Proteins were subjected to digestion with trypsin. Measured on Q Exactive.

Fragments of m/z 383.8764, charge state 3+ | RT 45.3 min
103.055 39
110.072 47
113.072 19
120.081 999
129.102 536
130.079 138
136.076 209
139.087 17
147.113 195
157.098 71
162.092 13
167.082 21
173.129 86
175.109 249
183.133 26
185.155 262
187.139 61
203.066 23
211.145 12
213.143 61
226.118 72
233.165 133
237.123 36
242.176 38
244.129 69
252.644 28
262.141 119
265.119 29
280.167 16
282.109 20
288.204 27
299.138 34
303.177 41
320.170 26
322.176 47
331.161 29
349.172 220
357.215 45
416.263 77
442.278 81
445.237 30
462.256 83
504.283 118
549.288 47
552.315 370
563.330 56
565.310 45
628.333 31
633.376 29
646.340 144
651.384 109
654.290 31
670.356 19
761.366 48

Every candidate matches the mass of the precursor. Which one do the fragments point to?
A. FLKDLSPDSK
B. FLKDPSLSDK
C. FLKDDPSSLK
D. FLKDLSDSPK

Option B.

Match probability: 0.99
Explained peaks: 147.113 -> y(1), 262.141 -> y(2), 349.172 -> y(3), 462.256 -> y(4), 549.288 -> y(5), 646.340 -> y(6), 761.366 -> y(7), 445.237 -> y(8)++, 504.283 -> b(4), 252.644 -> b(4)++, 129.102 -> y(1)-H2O, 244.129 -> y(2)-H2O, 331.161 -> y(3)-H2O, 628.333 -> y(6)-H2O, 670.356 -> b(6)-H2O, 233.165 -> a(2), 203.066 -> int SD, 357.215 -> int LKD, 120.081 -> immonium F